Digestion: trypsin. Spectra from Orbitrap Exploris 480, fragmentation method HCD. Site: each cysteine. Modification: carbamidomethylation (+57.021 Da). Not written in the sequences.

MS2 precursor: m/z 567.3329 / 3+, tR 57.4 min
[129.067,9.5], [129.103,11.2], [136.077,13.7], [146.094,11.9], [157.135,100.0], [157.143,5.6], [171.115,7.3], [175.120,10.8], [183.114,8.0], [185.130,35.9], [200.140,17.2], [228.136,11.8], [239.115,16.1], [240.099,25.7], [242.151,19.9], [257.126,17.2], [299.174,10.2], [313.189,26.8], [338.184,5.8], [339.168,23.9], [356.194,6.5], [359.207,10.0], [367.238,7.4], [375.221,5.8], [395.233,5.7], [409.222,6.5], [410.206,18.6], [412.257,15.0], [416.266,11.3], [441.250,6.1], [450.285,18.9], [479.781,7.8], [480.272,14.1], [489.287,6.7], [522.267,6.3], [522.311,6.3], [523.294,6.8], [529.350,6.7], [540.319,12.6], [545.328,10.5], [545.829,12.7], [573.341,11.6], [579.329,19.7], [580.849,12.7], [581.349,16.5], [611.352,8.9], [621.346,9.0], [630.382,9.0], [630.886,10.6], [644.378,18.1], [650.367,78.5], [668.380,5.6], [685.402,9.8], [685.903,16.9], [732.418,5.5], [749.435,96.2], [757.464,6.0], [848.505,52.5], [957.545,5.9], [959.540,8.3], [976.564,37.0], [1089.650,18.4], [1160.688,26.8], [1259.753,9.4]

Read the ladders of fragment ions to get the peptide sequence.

In neutral form, the 3+ precursor at m/z 567.3329 has a mass of 1698.977 Da.

y-ion ladder, read starting at the C-terminus, from H2O plus a proton (19.018):
y? 450.285: +431.267 = a gap (residues unknown)
y? 579.329: +129.044 = E
y? 650.367: +71.038 = A
y? 749.435: +99.068 = V
y? 848.505: +99.070 = V
y? 976.564: +128.059 = Q
y? 1089.650: +113.086 = L/I
y? 1160.688: +71.038 = A
y? 1259.753: +99.065 = V
From the last y ion to the intact peptide (MH+): 440.23 = a gap (residues unknown)

From a start of one proton (1.007), the b ions read from the N-terminal end:
b2 185.130: +184.123 = a gap consistent with A + L/I
b3 313.189: +128.059 = Q
b4 441.250: +128.061 = Q
b5 540.319: +99.069 = V
b6 611.352: +71.033 = A

These steps get as far as [gap 184.123]QQVALQVVAE[gap 431.267], leaving the gaps open. I and L are not distinguished.

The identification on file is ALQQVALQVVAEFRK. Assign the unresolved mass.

AL weighs 184.121, for the gap of 184.123.
FRK weighs 431.264, for the gap of 431.267.
Whole peptide: calculated 1698.978 Da, measured 1698.977.

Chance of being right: 99%
Peak annotations: 450.285 = y3 | 579.329 = y4 | 650.367 = y5 | 749.435 = y6 | 375.221 = y6^2 | 848.505 = y7 | 976.564 = y8 | 1089.650 = y9 | 545.328 = y9^2 | 1160.688 = y10 | 580.849 = y10^2 | 1259.753 = y11 | 630.382 = y11^2 | 185.130 = b2 | 313.189 = b3 | 441.250 = b4 | 540.319 = b5 | 611.352 = b6 | 129.103 = y1-18 | 959.540 = y8-17 | 479.781 = y8-18^2 | 480.272 = y8-17^2 | 685.402 = y12-18^2 | 685.903 = y12-17^2 | 522.311 = b5-18 | 523.294 = b5-17 | 157.135 = a2 | 171.115 = internal-VA | 200.140 = internal-QV-28 | 228.136 = internal-QV | 242.151 = internal-LQ | 257.126 = internal-QQ | 299.174 = internal-QVA | 356.194 = internal-QQV | 412.257 = internal-QVAL | 545.829 = y9^2 13C | 581.349 = y10^2 13C | 630.886 = y11^2 13C